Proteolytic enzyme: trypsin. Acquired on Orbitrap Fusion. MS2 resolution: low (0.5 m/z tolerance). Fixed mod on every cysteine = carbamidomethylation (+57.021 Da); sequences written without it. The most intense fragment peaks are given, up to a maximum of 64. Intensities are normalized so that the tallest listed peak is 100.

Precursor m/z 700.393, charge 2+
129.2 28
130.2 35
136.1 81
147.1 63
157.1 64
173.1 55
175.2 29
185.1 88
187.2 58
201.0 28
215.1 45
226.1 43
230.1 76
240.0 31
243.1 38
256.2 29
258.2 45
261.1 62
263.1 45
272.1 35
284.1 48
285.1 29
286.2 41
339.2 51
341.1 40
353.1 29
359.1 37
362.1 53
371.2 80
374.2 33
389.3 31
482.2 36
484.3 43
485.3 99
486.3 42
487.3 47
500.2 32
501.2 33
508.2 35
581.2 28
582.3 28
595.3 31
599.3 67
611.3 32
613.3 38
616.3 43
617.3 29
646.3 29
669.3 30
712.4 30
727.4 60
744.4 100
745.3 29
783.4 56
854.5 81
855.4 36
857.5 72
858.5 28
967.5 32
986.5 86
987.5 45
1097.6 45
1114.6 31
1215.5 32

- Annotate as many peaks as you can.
  147.1 [y1] | 261.1 [y2] | 374.2 [y3] | 487.3 [y4] | 616.3 [y5] | 744.4 [y6] | 857.5 [y7] | 986.5 [y8] | 1114.6 [y9] | 1215.5 [y10] | 185.1 [b2] | 286.2 [b3] | 129.2 [y1-H2O] | 243.1 [y2-H2O] | 157.1 [a2] | 258.2 [a3] | 745.3 [y6 iso1] | 858.5 [y7 iso1] | 987.5 [y8 iso1]

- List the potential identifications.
  LATQELQELLNK [0.99]

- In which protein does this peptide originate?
  Uncharacterized protein (Tery_1159, Q116Q4), residues 81 to 92.

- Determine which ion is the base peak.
  The ion y6 gives the peak at m/z 744.4; it corresponds to the last 6 residues (QELLNK), charge 1+.